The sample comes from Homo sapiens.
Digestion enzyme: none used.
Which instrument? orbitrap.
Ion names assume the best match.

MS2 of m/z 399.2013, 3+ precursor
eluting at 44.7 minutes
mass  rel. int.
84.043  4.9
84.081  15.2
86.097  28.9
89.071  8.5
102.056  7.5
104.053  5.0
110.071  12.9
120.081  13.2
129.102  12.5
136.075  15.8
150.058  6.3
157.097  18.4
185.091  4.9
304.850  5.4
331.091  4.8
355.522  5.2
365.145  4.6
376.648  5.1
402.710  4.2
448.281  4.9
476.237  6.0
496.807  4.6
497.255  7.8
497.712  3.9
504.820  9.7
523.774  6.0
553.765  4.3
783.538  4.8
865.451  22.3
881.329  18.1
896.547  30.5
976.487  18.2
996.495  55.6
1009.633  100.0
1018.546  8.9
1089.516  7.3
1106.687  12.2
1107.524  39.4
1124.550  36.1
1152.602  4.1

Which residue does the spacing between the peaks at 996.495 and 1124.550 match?
The interval measures 128.055 and matches glutamine (Q), residue mass 128.059.

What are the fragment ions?
150.058: y1 +M
996.495: y7
1124.550: y8 +Q
402.710: b6 2+
523.774: b8 2+ +LE
1107.524: y8-NH3
86.097: immonium L/I
102.056: immonium E
104.053: immonium M
136.075: immonium Y

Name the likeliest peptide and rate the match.
AQYRERLEM
How sure: 0.98

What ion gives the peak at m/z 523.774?
The m/z 523.774 peak is b8 2+, meaning the first 8 residues (AQYRERLE), charge 2+.